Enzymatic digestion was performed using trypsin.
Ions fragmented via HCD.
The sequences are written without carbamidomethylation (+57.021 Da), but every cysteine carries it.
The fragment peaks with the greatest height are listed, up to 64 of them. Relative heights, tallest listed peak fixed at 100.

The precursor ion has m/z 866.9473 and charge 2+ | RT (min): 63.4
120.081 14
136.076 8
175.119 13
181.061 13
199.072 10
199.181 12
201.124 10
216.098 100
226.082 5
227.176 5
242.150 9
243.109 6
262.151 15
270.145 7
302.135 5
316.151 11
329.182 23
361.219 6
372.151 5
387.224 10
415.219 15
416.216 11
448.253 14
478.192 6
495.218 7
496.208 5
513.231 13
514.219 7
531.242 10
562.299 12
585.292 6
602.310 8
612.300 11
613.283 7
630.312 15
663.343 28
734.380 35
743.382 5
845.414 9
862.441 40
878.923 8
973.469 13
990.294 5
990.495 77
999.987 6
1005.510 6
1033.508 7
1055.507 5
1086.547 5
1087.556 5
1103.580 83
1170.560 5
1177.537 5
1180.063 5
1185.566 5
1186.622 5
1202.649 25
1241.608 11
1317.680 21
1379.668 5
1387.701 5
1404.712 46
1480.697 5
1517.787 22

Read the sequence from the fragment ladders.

A neutral mass of 1731.880 Da follows from the precursor at m/z 866.9473 with charge 2+.

y series, C-terminal residue first, counted from water plus a proton (19.018):
y1 175.119: +156.101 = R
y2 262.151: +87.032 = S
y3 361.219: +99.068 = V
y4 448.253: +87.034 = S
y5 562.299: +114.046 = N
y6 663.343: +101.044 = T
y7 734.380: +71.037 = A
y8 862.441: +128.061 = Q
y9 990.495: +128.054 = Q
y10 1103.580: +113.085 = L/I
y11 1202.649: +99.069 = V
y12 1317.680: +115.031 = D
y13 1404.712: +87.032 = S
y14 1517.787: +113.075 = L/I
MH+ - last y ion: 215.10 = a gap (could be N + T, or Q + S, in either order)

In the b series, reading runs from the N-terminus and begins at a proton (1.007):
b2 216.098: +215.091 = a gap (could be N + T, or Q + S, in either order)
b3 329.182: +113.084 = L/I
b4 416.216: +87.034 = S
b5 531.242: +115.026 = D
b6 630.312: +99.070 = V

Result: [215.091]LSDVLQQATNSVSR, incomplete where a mass is shown. L is written for L/I.

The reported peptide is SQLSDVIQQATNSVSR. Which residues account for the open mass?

Gap 215.091 -> SQ (215.091)
The peptide's calculated mass is 1731.875 Da.

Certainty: almost certain, 99%
Marked peaks: 175.119 y1; 199.072 b2-NH3; 201.124 internal LS; 216.098 b2; 242.150 internal QL; 262.151 y2; 302.135 internal SDV; 316.151 internal LSD; 329.182 b3; 361.219 y3; 415.219 internal LSDV; 416.216 b4; 448.253 y4; 513.231 b5-H2O; 514.219 b5-NH3; 531.242 b5; 562.299 y5; 612.300 b6-H2O; 613.283 b6-NH3; 630.312 b6; 663.343 y6; 734.380 y7; 845.414 y8-NH3; 862.441 y8; 973.469 y9-NH3; 990.495 y9; 1086.547 y10-NH3; 1087.556 y10-NH3 M+1; 1103.580 y10; 1202.649 y11; 1317.680 y12; 1404.712 y13; 1517.787 y14